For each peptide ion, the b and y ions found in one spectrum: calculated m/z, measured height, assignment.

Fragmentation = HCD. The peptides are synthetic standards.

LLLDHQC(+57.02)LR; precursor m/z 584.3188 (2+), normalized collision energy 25
(175.119 0.078) <y1>,
(227.175 0.458) <b2>,
(288.203 0.021) <y2>,
(340.259 0.049) <b3>,
(357.179 0.233) <y5^2>,
(414.693 0.172) <y6^2>,
(448.234 0.099) <y3>,
(455.286 0.090) <b4>,
(471.235 1.000) <y7^2>,
(497.263 0.003) <b8^2>,
(527.777 0.450) <y8^2>,
(576.292 0.256) <y4>,
(592.345 0.083) <b5>,
(713.351 0.294) <y5>,
(720.404 0.046) <b6>,
(828.378 0.328) <y6>,
(880.435 0.020) <b7>,
(941.462 0.381) <y7>,
(993.519 0.035) <b8>,
(1054.546 0.020) <y8>

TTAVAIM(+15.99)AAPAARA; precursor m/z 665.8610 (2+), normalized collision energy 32
(203.103 0.155) <b2>,
(246.156 0.044) <y2>,
(274.140 0.501) <b3>,
(317.193 0.043) <y3>,
(373.208 0.251) <b4>,
(387.700 0.090) <y8^2>,
(388.230 0.029) <y4>,
(444.242 0.353) <y9^2>,
(444.245 0.353) <b5>,
(479.761 0.012) <y10^2>,
(485.283 1.000) <y5>,
(529.295 0.018) <y11^2>,
(556.320 0.521) <y6>,
(557.329 0.121) <b6>,
(621.337 0.022) <b13^2>,
(627.357 0.720) <y7>,
(704.365 0.019) <b7>,
(774.393 0.717) <y8>,
(775.402 0.178) <b8>,
(846.439 0.009) <b9>,
(887.477 0.550) <y9>,
(943.492 0.012) <b10>,
(958.514 0.706) <y10>,
(1057.582 0.124) <y11>,
(1128.619 0.101) <y12>

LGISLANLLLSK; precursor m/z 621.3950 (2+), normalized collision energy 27
(147.113 0.036) <y1>,
(171.113 0.092) <b2>,
(234.145 0.185) <y2>,
(284.197 0.173) <b3>,
(347.229 0.126) <y3>,
(371.229 0.189) <b4>,
(460.313 0.081) <y4>,
(479.800 0.028) <y9^2>,
(484.313 0.046) <b5>,
(536.342 0.116) <y10^2>,
(573.397 0.042) <y5>,
(687.440 0.218) <y6>,
(758.477 0.717) <y7>,
(782.477 0.037) <b8>,
(871.561 0.343) <y8>,
(895.561 0.038) <b9>,
(958.593 1.000) <y9>,
(1071.677 0.078) <y10>,
(1128.699 0.259) <y11>

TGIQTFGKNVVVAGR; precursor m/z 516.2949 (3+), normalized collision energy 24
(159.076 0.086) <b2>,
(175.119 0.013) <y1>,
(201.627 0.050) <y4^2>,
(232.140 0.065) <y2>,
(251.161 0.069) <y5^2>,
(272.160 0.122) <b3>,
(300.695 0.009) <y6^2>,
(303.178 0.273) <y3>,
(357.716 0.012) <y7^2>,
(400.219 0.095) <b4>,
(402.246 1.000) <y4>,
(417.229 0.014) <b8^2>,
(421.764 0.022) <y8^2>,
(450.275 0.099) <y9^2>,
(474.251 0.194) <b9^2>,
(501.267 0.100) <b5>,
(501.314 0.867) <y5>,
(523.785 0.247) <b10^2>,
(523.809 0.058) <y10^2>,
(573.319 0.101) <b11^2>,
(574.333 0.494) <y11^2>,
(600.383 0.080) <y6>,
(622.854 0.021) <b12^2>,
(638.362 0.589) <y12^2>,
(648.335 0.036) <b6>,
(658.372 0.004) <b13^2>,
(686.883 0.006) <b14^2>,
(694.904 0.166) <y13^2>,
(705.357 0.015) <b7>,
(714.426 0.081) <y7>,
(723.415 0.176) <y14^2>,
(833.452 0.073) <b8>,
(842.521 0.003) <y8>,
(899.542 0.016) <y9>,
(947.495 0.149) <b9>,
(1046.563 0.144) <b10>,
(1145.631 0.035) <b11>,
(1147.658 0.007) <y11>

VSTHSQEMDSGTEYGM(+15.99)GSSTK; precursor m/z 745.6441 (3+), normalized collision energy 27
(147.113 0.100) <y1>,
(248.160 0.079) <y2>,
(335.193 0.116) <y3>,
(385.177 0.109) <b7^2>,
(422.225 0.078) <y4>,
(423.687 0.198) <y8^2>,
(479.246 0.182) <y5>,
(508.211 0.177) <b9^2>,
(538.732 0.096) <y10^2>,
(551.727 0.155) <b10^2>,
(580.238 0.097) <b11^2>,
(626.281 0.087) <y6>,
(630.762 0.138) <b12^2>,
(640.305 0.074) <b6>,
(683.303 0.863) <y7>,
(695.283 0.161) <b13^2>,
(769.348 0.343) <b7>,
(846.366 1.000) <y8>,
(900.388 0.125) <b8>,
(975.409 0.425) <y9>,
(1015.415 0.303) <b9>,
(1076.456 0.176) <y10>,
(1102.447 0.143) <b10>,
(1133.478 0.210) <y11>,
(1159.468 0.174) <b11>,
(1389.559 0.141) <b13>

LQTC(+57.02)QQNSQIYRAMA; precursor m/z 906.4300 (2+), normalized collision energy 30
(242.150 1.000) <b2>,
(343.198 0.259) <b3>,
(448.234 0.593) <y4>,
(611.297 0.931) <y5>,
(724.381 0.296) <y6>,
(852.440 0.292) <y7>,
(939.472 0.480) <y8>,
(1053.515 0.879) <y9>,
(1181.573 0.837) <y10>,
(1309.632 0.455) <y11>,
(1469.662 0.732) <y12>,
(1570.710 0.635) <y13>

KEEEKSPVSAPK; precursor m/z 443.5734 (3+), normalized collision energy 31
(147.113 0.200) <y1>,
(244.166 0.645) <y2>,
(258.145 0.077) <b2>,
(299.682 1.000) <y6^2>,
(315.203 0.090) <y3>,
(343.198 0.200) <y7^2>,
(366.182 0.204) <b6^2>,
(387.187 0.090) <b3>,
(402.235 0.516) <y4>,
(414.709 0.105) <b7^2>,
(464.243 0.056) <b8^2>,
(471.766 0.046) <y9^2>,
(501.303 0.375) <y5>,
(507.759 0.046) <b9^2>,
(516.230 0.147) <b4>,
(536.288 0.083) <y10^2>,
(543.277 0.121) <b10^2>,
(591.804 0.204) <b11^2>,
(598.356 0.908) <y6>,
(600.809 0.271) <y11^2>,
(644.325 0.372) <b5>,
(685.388 0.208) <y7>,
(731.357 0.110) <b6>

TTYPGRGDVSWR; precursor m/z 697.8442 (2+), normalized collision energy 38
(175.119 0.944) <y1>,
(203.103 0.365) <b2>,
(361.198 0.130) <y2>,
(438.228 0.021) <y7^2>,
(448.230 0.100) <y3>,
(515.265 0.242) <y9^2>,
(547.299 1.000) <y4>,
(596.797 0.141) <y10^2>,
(647.320 0.082) <y11^2>,
(662.326 0.055) <y5>,
(676.341 0.463) <b6>,
(719.347 0.275) <y6>,
(733.363 0.024) <b7>,
(848.390 0.619) <b8>,
(947.458 0.053) <b9>,
(1029.522 0.070) <y9>,
(1034.490 0.161) <b10>,
(1192.586 0.250) <y10>,
(1220.569 0.106) <b11>

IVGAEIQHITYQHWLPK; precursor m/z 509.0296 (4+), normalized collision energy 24
(147.113 0.007) <y1>,
(213.160 0.135) <b2>,
(244.166 0.042) <y2>,
(270.181 0.003) <b3>,
(357.250 0.006) <y3>,
(521.953 0.005) <y12^3>,
(536.782 0.004) <y8^2>,
(543.329 0.006) <y4>,
(559.623 0.004) <b14^3>,
(564.967 0.042) <y13^3>,
(588.646 0.043) <y14^3>,
(593.324 0.015) <y9^2>,
(607.653 1.000) <y15^3>,
(640.676 0.196) <y16^3>,
(661.854 0.034) <y10^2>,
(680.388 0.016) <y5>,
(725.883 0.035) <y11^2>,
(782.425 0.052) <y12^2>,
(838.931 0.018) <b14^2>,
(846.946 0.059) <y13^2>,
(882.465 0.014) <y14^2>,
(910.976 0.040) <y15^2>

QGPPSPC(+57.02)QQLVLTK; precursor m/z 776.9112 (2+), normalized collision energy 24
(147.113 0.042) <y1>,
(186.087 0.018) <b2>,
(248.160 0.096) <y2>,
(283.140 0.056) <b3>,
(361.245 0.158) <y3>,
(380.193 0.007) <b4>,
(460.313 0.048) <y4>,
(467.225 0.046) <b5>,
(543.802 0.080) <y9^2>,
(573.397 0.023) <y5>,
(587.318 0.003) <y10^2>,
(635.845 0.018) <y11^2>,
(684.371 1.000) <y12^2>,
(701.456 0.017) <y6>,
(712.882 0.071) <y13^2>,
(724.308 0.004) <b7>,
(829.514 0.014) <y7>,
(852.367 0.005) <b8>,
(980.425 0.007) <b9>,
(989.545 0.011) <y8>,
(1086.598 0.321) <y9>,
(1093.510 0.009) <b10>,
(1173.630 0.042) <y10>,
(1192.578 0.036) <b11>,
(1270.682 0.076) <y11>,
(1305.662 0.015) <b12>,
(1367.735 0.019) <y12>,
(1406.710 0.005) <b13>

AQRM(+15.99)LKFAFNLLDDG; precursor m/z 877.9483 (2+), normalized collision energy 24
(356.204 0.048) <b3>,
(419.177 0.088) <y4>,
(446.247 0.056) <b7^2>,
(532.261 0.074) <y5>,
(555.300 0.059) <b9^2>,
(612.321 0.101) <b10^2>,
(616.324 0.169) <b5>,
(646.304 0.061) <y6>,
(668.863 0.464) <b11^2>,
(725.405 0.503) <b12^2>,
(744.419 0.216) <b6>,
(778.401 0.086) <y13^2>,
(782.919 0.928) <b13^2>,
(840.432 1.000) <b14^2>,
(864.410 0.076) <y8>,
(891.487 0.176) <b7>,
(962.524 0.172) <b8>,
(1011.478 0.093) <y9>,
(1109.592 0.155) <b9>,
(1223.635 0.061) <b10>

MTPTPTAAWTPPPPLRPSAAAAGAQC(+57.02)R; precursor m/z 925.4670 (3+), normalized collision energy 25
(175.119 0.021) <y1>,
(233.095 0.073) <b2>,
(330.148 0.008) <b3>,
(431.196 0.050) <b4>,
(528.249 0.012) <b5>,
(608.304 0.010) <y12^2>,
(629.296 0.020) <b6>,
(700.333 0.023) <b7>,
(713.373 0.009) <y14^2>,
(733.341 0.007) <y7>,
(761.899 0.028) <y15^2>,
(771.371 0.032) <b8>,
(810.425 0.078) <y16^2>,
(858.952 1.000) <y17^2>,
(909.476 0.370) <y18^2>,
(957.450 0.023) <b9>,
(1002.515 0.269) <y19^2>,
(1038.034 0.178) <y20^2>,
(1058.498 0.047) <b10>,
(1059.500 0.036) <y11>,
(1073.552 0.050) <y21^2>,
(1124.076 0.039) <y22^2>,
(1172.603 0.288) <y23^2>,
(1223.126 0.033) <y24^2>,
(1271.653 0.093) <y25^2>

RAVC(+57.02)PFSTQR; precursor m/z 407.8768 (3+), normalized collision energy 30
(175.119 0.306) <y1>,
(228.146 0.039) <b2>,
(244.126 0.132) <b4^2>,
(303.178 0.094) <y2>,
(327.214 0.422) <b3>,
(368.193 0.024) <y6^2>,
(404.225 0.205) <y3>,
(487.245 1.000) <b4>,
(491.257 0.842) <y4>,
(638.326 0.156) <y5>,
(735.378 0.224) <y6>

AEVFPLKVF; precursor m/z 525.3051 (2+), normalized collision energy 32
(166.086 0.121) <y1>,
(201.087 1.000) <b2>,
(265.155 0.037) <y2>,
(300.155 0.400) <b3>,
(302.197 0.183) <y5^2>,
(375.731 0.052) <y6^2>,
(393.250 0.181) <y3>,
(425.265 0.002) <y7^2>,
(447.224 0.020) <b4>,
(506.334 0.036) <y4>,
(544.277 0.009) <b5>,
(603.386 0.453) <y5>,
(657.361 0.011) <b6>,
(750.455 0.183) <y6>,
(785.456 0.009) <b7>,
(849.523 0.038) <y7>,
(884.524 0.031) <b8>,
(978.566 0.002) <y8>